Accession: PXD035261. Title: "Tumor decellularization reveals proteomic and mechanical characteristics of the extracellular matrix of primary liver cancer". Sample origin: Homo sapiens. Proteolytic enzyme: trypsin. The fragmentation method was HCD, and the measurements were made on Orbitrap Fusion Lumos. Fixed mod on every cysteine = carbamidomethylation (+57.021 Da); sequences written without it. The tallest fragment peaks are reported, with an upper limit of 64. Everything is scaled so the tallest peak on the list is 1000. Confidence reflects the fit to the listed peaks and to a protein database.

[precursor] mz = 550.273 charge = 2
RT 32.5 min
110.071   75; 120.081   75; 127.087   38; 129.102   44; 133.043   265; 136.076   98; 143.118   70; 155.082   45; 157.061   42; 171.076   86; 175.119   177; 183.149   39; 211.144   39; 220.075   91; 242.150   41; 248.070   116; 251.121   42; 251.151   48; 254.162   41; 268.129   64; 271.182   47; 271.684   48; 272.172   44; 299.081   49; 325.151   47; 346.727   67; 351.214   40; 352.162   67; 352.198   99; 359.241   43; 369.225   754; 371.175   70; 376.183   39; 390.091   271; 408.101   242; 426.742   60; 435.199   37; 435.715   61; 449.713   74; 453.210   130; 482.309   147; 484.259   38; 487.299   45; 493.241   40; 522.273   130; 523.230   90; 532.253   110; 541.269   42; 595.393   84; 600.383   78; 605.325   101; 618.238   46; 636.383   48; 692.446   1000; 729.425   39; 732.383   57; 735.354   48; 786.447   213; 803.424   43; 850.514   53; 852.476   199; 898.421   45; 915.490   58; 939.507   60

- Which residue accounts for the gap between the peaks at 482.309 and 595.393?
  Difference 113.084, in line with leucine or isoleucine (L/I) (residue mass 113.084).

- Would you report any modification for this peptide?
  Nope.

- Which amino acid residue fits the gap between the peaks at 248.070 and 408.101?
  With a residue mass of 160.031, cysteine (C) with carbamidomethylation matches the gap of 160.031.

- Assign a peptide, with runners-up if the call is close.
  {"CSCPLLPPR": 0.99}

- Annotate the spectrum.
  y6 692.446, y3 369.225, b3-H2O 390.091, a1 133.043, b3 408.101, y7 852.476, y1 175.119, y4 482.309, b2 248.070, y3-NH3 352.198, a2 220.075, y5 595.393, internal-CPL 371.175, y6 2+ 346.727, y7 2+ 426.742, y8 939.507, b5 618.238, y2 272.172, precursor-H2O 2+ 541.269, y2-H2O 254.162, y3-H2O 351.214, internal-PL 211.144, internal-PL-CO 183.149, internal-CPLL 484.259

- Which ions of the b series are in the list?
  b2, b3 and b5.

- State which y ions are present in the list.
  y1, y2, y3, y4, y5, y6, y7 and y8.

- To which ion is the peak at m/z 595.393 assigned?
  m/z 595.393 corresponds to y5, i.e. the last 5 residues (LLPPR), charge 1+.

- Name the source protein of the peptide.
  EMILIN-1 (EMILIN1, Q9Y6C2), residues 602 to 610.